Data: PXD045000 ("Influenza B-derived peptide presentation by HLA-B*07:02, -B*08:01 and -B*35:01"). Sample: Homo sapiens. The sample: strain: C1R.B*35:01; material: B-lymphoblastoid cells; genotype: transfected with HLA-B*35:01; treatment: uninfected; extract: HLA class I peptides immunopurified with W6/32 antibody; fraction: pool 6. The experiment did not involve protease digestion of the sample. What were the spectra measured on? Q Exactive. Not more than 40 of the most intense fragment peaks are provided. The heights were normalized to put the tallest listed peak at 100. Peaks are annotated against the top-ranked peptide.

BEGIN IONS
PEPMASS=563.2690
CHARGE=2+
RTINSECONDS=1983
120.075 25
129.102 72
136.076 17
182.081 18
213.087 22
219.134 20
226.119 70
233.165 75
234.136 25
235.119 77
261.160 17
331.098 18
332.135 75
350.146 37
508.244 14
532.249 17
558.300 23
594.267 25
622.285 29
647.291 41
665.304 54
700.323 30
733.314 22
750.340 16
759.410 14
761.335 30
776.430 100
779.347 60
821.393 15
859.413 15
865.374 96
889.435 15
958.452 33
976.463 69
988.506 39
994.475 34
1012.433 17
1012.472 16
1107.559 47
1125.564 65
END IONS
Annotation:
  508.244 y4
  622.285 y5 +N
  750.340 y6 +Q
  865.374 y7 +D
  1012.433 y8 +F
  261.160 b2 +LF
  733.314 b6
  233.165 a2
Putative peptide: LFDQNDKVM(+15.99) (confidence 99%)
Chemical formula: C48H76N12O17S; Intensity explained: 19%; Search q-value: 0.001; Protein: Cartilage-associated protein (CRTAP, O75718); Position in protein: 323-331; Precursor neutral mass: 1124.523 Da